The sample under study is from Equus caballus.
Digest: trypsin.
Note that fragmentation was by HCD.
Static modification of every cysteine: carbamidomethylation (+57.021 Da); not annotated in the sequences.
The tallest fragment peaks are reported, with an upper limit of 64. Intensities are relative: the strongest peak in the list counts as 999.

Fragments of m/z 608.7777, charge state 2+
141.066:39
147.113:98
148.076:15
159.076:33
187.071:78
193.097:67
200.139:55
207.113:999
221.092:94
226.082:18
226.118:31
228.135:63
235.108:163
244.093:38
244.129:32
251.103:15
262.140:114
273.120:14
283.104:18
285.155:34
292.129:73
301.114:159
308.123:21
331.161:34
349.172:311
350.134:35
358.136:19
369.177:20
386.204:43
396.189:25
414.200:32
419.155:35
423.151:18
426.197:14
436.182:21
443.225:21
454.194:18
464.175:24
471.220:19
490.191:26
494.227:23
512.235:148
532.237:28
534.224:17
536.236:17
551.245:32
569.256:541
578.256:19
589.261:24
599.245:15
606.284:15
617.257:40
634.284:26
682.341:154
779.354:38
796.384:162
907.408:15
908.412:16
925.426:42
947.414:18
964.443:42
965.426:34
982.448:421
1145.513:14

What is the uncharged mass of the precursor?
1215.541 Da, which is the difference m/z − 1.00728 multiplied by 2.

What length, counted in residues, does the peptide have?
Peptide length = 11 residues.

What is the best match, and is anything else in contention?
AYGENIGYSDK
Probability correct: 99%
Could also be: none found

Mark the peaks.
{"y1": 147.113, "int. GE-CO": 159.076, "int. GE": 187.071, "int. YG-CO": 193.097, "int. NI-CO": 200.139, "a2": 207.113, "int. YG": 221.092, "int. EN-H2O": 226.082, "int. NI": 228.135, "b2": 235.108, "int. EN": 244.093, "y2-H2O": 244.129, "int. YS": 251.103, "y2": 262.140, "int. GEN-H2O": 283.104, "int. NIG": 285.155, "b3": 292.129, "int. GEN": 301.114, "int. GYS": 308.123, "y3-H2O": 331.161, "y3": 349.172, "int. YGE": 350.134, "int. GENI": 414.200, "int. GYSD": 423.151, "int. YGEN": 464.175, "y4-H2O": 494.227, "y4": 512.235, "y5-H2O": 551.245, "y5": 569.256, "y6": 682.341, "y7-NH3": 779.354, "y7": 796.384, "y8-H2O": 907.408, "y8-H2O isotope": 908.412, "y8": 925.426, "y9-H2O": 964.443, "y9-NH3": 965.426, "y9": 982.448, "y10": 1145.513}

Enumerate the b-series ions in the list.
b2 and b3.

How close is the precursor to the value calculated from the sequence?
The calculated m/z equals 608.7777; accordingly, the error equals +0.1 ppm.

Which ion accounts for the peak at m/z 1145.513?
The signal at m/z 1145.513 corresponds to y10, namely the last 10 residues (YGENIGYSDK), charge 1+.